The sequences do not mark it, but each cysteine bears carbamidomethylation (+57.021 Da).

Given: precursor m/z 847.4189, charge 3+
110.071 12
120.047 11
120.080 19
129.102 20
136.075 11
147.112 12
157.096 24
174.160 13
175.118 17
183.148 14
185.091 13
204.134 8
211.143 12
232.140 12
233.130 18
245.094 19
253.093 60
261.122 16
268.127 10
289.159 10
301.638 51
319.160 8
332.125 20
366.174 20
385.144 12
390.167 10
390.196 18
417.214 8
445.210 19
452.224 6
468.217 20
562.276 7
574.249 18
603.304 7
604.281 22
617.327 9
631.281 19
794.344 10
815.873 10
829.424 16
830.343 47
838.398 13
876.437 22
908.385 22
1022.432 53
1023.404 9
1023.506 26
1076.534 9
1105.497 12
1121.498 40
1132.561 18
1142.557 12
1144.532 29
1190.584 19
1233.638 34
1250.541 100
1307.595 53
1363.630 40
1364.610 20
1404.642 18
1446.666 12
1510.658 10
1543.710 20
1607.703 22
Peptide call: DHLGKPTHEEYPIFSSVNVADGK, 0.99
Modifications: none; Calculated monoisotopic mass: 2539.2343 Da; Mass error: +0.2 ppm; Backbone bonds with an ion: 12 of 22; Residues the ladder does not order: D1-H2, G4-E10, S15-V17, N18-V19
Peaks accounted for: 147.112 y(1), 204.134 y(2), 319.160 y(3), 390.196 y(4), 603.304 y(6), 876.437 y(9), 1023.506 y(10), 1233.638 y(12), 617.327 y(12)²⁺, 253.093 b(2), 366.174 b(3), 1144.532 b(10), 1307.595 b(11), 1404.642 b(12), 129.102 y(1)-H2O, 390.167 internal EYP, 110.071 immonium H, 120.080 immonium F, 136.075 immonium Y

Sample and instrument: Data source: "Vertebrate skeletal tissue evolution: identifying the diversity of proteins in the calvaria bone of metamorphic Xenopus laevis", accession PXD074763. The origin of the sample is Xenopus laevis. Stage NF60 calvaria cleaned with collagenase/trypsin and dried, chondroitinase-treated, then extracted sequentially with 4 M guanidine (E1) and 0.5 M EDTA (E2). SP3 cleanup and trypsin digestion, reversed-phase nanoLC on UltiMate 3000 with Q Exactive HF-X, HCD. Proteins were digested with trypsin. The instrument in this experiment was Q Exactive HF-X. Charge deconvolution was applied to those fragments whose charge was readable.